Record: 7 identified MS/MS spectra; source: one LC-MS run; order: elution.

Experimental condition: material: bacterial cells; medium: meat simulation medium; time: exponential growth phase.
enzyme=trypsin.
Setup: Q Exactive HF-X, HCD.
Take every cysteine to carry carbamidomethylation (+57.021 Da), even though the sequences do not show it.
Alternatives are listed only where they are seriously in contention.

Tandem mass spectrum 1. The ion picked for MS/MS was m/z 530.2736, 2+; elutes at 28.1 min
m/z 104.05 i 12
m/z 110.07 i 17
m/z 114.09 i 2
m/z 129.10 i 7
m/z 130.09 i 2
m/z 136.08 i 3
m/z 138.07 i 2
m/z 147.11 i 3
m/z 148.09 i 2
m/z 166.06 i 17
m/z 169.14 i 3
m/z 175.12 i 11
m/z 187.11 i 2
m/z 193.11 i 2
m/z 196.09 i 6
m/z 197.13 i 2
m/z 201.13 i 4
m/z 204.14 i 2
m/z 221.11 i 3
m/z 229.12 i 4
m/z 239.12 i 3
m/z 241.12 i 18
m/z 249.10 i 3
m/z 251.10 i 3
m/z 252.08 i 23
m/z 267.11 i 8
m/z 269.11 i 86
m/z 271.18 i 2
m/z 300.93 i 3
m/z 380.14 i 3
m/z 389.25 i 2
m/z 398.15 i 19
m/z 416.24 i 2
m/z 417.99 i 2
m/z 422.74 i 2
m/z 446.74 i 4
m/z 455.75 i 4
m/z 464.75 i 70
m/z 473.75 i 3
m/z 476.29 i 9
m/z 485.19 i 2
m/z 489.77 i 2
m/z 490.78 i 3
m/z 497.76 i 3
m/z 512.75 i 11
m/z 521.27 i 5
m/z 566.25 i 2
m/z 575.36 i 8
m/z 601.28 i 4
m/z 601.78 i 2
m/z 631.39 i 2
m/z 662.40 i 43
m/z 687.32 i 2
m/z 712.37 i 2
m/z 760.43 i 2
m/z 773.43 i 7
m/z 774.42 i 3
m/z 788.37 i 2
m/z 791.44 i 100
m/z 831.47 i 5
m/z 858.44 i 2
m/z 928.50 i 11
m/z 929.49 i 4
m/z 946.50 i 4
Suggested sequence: MHESVSTIR - confident
Mods: none; Mass error: +13.9 ppm; Source protein: L-lactate dehydrogenase (ldh, A0AAW9JV33)
Annotation: 104.05 is imm(M); 110.07 is imm(H); 175.12 is y1; 187.11 is int SV; 239.12 is int HE-CO; 241.12 is a2; 249.10 is int HE-H2O; 267.11 is int HE; 269.11 is b2; 271.18 is y2-NH3; 380.14 is b3-H2O; 389.25 is y3; 398.15 is b3; 455.75 is y8-H2O^2+; 464.75 is y8^2+; 476.29 is y4; 485.19 is b4; 521.27 is precursor-H2O^2+; 566.25 is b5-H2O; 575.36 is y5; 662.40 is y6; 773.43 is y7-H2O; 791.44 is y7; 928.50 is y8

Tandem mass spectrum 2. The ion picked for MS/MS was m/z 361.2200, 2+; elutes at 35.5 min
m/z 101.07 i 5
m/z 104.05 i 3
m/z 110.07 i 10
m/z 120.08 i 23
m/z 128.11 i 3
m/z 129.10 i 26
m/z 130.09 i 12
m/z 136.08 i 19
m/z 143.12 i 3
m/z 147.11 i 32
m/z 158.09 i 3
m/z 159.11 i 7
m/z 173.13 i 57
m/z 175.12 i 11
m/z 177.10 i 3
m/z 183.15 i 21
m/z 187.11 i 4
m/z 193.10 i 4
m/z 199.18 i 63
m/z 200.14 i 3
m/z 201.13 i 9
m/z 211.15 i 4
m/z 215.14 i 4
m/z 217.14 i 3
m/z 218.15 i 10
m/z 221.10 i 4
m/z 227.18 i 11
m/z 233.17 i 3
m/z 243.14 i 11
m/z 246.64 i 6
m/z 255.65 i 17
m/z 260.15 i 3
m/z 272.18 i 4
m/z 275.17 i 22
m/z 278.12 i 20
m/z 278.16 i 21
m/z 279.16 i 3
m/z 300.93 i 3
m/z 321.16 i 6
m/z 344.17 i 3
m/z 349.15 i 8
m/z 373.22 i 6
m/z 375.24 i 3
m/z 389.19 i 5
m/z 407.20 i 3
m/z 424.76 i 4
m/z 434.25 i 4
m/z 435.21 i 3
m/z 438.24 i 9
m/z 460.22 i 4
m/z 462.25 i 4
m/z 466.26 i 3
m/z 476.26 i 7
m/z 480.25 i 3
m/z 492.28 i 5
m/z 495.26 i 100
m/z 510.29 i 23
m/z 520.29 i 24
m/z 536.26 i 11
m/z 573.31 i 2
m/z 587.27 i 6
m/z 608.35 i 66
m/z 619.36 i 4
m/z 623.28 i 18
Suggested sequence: ILGYGAK - confident
Mods: none; Mass error: +11.7 ppm
Annotation: 129.10 is y1-H2O; 130.09 is y1-NH3; 136.08 is imm(Y); 147.11 is y1; 193.10 is int GY-CO; 199.18 is a2; 200.14 is y2-H2O; 201.13 is y2-NH3; 218.15 is y2; 221.10 is int GY; 227.18 is b2; 275.17 is y3; 278.12 is int GYG; 349.15 is int GYGA; 438.24 is y4; 495.26 is y5; 608.35 is y6

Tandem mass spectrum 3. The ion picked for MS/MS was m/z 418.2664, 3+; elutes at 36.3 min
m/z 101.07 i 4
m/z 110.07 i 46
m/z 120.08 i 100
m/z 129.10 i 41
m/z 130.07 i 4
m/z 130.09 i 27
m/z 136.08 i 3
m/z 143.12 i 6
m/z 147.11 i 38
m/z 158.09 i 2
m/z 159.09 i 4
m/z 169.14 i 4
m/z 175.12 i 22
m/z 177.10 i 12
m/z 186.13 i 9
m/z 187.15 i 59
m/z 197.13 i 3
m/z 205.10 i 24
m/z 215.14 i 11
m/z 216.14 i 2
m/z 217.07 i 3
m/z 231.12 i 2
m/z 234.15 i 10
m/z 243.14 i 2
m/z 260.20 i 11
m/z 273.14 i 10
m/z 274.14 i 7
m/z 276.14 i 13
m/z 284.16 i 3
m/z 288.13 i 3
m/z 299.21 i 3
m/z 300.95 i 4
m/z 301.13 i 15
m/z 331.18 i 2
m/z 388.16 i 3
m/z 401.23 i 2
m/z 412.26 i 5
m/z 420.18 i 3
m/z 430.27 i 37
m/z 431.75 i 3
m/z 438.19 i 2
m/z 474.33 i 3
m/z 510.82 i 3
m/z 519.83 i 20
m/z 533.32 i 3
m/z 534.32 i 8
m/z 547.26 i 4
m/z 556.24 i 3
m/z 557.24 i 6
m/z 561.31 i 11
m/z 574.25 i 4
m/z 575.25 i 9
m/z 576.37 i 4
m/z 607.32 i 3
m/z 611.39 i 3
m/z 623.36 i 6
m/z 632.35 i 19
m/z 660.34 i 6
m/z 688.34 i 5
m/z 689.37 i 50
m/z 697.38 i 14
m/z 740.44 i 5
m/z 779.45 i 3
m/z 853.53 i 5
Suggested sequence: TLGKIEHTIIK - confident
Mods: none; Mass error: +17.8 ppm; Source protein: Uncharacterized protein (RAK27_00525, A0AAW9JUH6)
Annotation: 110.07 is imm(H); 129.10 is y1-H2O; 130.09 is y1-NH3; 147.11 is y1; 187.15 is y3^2+; 197.13 is b2-H2O; 215.14 is b2; 260.20 is y2; 299.21 is int LGK; 412.26 is precursor-H2O^3+; 431.75 is b8-H2O^2+; 474.33 is y4; 510.82 is y9-H2O^2+; 519.83 is y9^2+; 576.37 is y10^2+; 611.39 is y5; 740.44 is y6; 779.45 is b7; 853.53 is y7
Probably co-isolated: FGAMPVSK/2 at m/z 418.73, with 205.10 is b2; 234.15 is y2; 276.14 is b3; 430.27 is y4; 561.31 is y5; 632.35 is y6; 689.37 is y7

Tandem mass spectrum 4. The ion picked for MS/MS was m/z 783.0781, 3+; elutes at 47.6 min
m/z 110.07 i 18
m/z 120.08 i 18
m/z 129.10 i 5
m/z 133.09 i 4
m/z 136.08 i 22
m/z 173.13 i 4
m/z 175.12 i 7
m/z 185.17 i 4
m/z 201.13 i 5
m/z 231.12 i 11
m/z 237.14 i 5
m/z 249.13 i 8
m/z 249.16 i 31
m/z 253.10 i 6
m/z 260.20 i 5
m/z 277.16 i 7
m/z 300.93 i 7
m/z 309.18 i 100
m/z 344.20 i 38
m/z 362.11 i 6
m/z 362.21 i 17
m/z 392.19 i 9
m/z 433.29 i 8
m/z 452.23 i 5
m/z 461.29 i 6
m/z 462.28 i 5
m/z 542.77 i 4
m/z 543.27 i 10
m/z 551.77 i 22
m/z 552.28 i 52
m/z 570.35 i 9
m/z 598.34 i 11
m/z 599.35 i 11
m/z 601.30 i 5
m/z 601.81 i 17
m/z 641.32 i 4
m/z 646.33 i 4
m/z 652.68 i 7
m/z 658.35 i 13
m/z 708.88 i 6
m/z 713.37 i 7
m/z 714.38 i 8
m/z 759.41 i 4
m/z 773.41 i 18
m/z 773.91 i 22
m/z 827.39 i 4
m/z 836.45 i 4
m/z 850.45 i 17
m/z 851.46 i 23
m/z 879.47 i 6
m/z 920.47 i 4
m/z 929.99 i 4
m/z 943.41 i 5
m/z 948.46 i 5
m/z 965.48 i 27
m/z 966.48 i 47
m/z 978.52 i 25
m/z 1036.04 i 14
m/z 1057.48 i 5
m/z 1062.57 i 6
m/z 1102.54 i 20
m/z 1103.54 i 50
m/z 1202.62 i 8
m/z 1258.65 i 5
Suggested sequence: LYDPTSGEIIFQDKEVHDIK - fairly confident
Mods: none; Mass error: +16.2 ppm; Source protein: ATP-binding cassette domain-containing protein (RAK27_07300, A0AAW9JS76)
Annotation: 110.07 is imm(H); 120.08 is imm(F); 129.10 is y1-H2O; 136.08 is imm(Y); 249.16 is a2; 260.20 is y2; 277.16 is b2; 392.19 is b3; 652.68 is y17^3+; 879.47 is y15^2+; 929.99 is y16^2+; 978.52 is y17^2+; 1036.04 is y18^2+

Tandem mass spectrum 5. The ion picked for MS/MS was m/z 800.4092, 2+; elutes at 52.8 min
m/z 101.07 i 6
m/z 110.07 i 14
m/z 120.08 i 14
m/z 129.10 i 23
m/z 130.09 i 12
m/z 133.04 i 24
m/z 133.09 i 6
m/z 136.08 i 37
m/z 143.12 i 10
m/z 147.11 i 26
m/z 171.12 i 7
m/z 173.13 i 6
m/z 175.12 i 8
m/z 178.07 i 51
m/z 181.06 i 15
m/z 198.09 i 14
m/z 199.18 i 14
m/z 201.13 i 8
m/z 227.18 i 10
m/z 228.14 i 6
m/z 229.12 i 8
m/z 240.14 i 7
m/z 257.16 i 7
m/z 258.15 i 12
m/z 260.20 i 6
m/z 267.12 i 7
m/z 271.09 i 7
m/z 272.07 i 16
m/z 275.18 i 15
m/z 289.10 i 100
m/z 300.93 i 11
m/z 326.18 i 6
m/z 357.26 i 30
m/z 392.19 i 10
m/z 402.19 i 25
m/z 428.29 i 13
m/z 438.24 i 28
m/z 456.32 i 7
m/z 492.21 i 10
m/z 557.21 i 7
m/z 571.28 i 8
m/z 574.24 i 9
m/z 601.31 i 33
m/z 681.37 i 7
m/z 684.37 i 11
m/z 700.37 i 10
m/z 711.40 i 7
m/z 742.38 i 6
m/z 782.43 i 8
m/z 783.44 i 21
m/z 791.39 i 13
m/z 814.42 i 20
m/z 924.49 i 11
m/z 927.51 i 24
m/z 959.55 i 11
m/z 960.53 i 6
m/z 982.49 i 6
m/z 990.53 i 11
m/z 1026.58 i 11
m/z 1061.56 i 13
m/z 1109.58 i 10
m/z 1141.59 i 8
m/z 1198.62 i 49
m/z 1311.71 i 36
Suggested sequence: CQLGDVLNVYYQK - confident
Mods: only the fixed ones; Mass error: +17.2 ppm; Source protein: DUF3006 domain-containing protein (RAK27_07525, A0AAW9JSB1)
Annotation: 101.07 is imm(Q); 129.10 is y1-H2O; 130.09 is y1-NH3; 133.04 is a1; 136.08 is imm(Y); 143.12 is int LG-CO; 147.11 is y1; 171.12 is int LG; 228.14 is int LN; 257.16 is y2-H2O; 258.15 is y2-NH3; 271.09 is b2-H2O; 272.07 is b2-NH3; 275.18 is y2; 289.10 is b2; 402.19 is b3; 438.24 is y3; 557.21 is b5-NH3; 574.24 is b5; 601.31 is y4; 700.37 is y5; 791.39 is precursor-H2O^2+; 814.42 is y6; 927.51 is y7; 982.49 is b9-NH3; 1026.58 is y8; 1141.59 is y9; 1198.62 is y10; 1311.71 is y11

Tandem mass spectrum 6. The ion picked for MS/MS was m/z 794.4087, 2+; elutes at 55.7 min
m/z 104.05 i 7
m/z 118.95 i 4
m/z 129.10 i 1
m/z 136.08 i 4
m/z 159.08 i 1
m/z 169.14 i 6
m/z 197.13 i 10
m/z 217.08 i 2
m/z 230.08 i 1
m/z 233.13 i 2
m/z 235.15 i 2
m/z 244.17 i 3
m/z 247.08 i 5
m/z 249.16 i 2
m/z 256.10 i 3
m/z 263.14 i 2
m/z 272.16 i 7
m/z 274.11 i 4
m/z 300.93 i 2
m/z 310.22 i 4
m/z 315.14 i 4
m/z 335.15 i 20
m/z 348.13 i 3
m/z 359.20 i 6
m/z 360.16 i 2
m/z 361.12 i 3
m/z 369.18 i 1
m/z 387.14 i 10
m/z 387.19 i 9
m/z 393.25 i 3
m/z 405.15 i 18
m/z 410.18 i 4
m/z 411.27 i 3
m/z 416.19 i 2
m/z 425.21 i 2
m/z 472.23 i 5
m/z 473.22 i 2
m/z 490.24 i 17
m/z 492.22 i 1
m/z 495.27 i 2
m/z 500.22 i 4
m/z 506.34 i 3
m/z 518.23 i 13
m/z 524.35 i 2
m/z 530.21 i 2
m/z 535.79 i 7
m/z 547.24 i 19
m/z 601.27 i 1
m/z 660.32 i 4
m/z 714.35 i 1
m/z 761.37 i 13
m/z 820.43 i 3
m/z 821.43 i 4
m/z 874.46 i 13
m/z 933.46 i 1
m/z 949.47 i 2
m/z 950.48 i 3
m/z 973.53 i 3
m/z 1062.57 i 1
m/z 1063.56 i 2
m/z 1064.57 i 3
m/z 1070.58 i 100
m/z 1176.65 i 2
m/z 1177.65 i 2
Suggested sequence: MDTGIPVITIPDCR - confident
Mods: only the fixed ones; Mass error: +14.6 ppm; Source protein: D-alanine aminotransferase (dat, A0AAW9K5R7)
Annotation: 104.05 is imm(M); 159.08 is int TG; 169.14 is int PV-CO; 197.13 is int PV; 217.08 is int DT; 247.08 is b2; 256.10 is int DTG-H2O; 272.16 is int TGI; 274.11 is int DTG; 310.22 is int IPV; 335.15 is y2; 348.13 is b3; 387.14 is b4-H2O; 387.19 is int DTGI; 405.15 is b4; 411.27 is int PVIT; 490.24 is a5; 500.22 is b5-H2O; 518.23 is b5; 524.35 is int PVITI; 530.21 is y4-NH3; 535.79 is y9^2+; 547.24 is y4; 660.32 is y5; 714.35 is b7; 761.37 is y6; 874.46 is y7; 973.53 is y8; 1070.58 is y9
Probably co-isolated: VYM[+15.9949]LIEPDLSFNK/2 at m/z 792.91, with 263.14 is b2; 410.18 is b3; 495.27 is y4; 820.43 is y7; 1062.57 is y9

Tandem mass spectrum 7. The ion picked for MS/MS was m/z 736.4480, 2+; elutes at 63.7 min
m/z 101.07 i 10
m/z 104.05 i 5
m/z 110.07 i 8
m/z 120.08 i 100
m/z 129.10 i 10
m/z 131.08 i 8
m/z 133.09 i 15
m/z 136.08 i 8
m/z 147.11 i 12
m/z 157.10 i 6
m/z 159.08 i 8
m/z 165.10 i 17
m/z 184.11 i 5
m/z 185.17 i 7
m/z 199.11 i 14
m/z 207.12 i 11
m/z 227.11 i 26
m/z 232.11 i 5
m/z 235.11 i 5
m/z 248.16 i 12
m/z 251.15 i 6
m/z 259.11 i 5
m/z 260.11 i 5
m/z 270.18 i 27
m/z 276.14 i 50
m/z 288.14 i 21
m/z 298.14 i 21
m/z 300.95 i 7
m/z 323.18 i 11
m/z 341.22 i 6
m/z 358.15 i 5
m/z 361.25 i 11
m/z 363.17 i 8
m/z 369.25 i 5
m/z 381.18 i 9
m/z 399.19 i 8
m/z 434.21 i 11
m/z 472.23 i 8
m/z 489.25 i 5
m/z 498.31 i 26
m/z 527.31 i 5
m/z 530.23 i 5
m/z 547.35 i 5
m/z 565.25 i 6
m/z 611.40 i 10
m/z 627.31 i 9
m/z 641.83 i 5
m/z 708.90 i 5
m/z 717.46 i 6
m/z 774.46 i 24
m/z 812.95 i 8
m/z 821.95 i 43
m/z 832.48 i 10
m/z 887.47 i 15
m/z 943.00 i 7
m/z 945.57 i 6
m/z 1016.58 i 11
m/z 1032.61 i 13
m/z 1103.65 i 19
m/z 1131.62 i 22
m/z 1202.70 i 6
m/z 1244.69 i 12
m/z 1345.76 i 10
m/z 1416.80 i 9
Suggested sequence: GVLVASLDGILTSVK - confident
Mods: none; Mass error: +10.7 ppm; Source protein: DNA polymerase III subunit alpha (dnaE, A0AAW9JV80)
Annotation: 129.10 is a2; 147.11 is y1; 157.10 is b2; 270.18 is b3; 369.25 is b4; 547.35 is y5; 717.46 is y7; 832.48 is y8; 945.57 is y9; 1032.61 is y10; 1103.65 is y11; 1202.70 is y12
Probably co-isolated: ASFQMPEATLDEIYIHLTK/3 at m/z 736.38, with 159.08 is b2; 248.16 is y2; 361.25 is y3; 434.21 is b4; 498.31 is y4; 565.25 is b5; 611.40 is y5; 774.46 is y6; 1016.58 is y8; 1131.62 is y9; 1416.80 is y12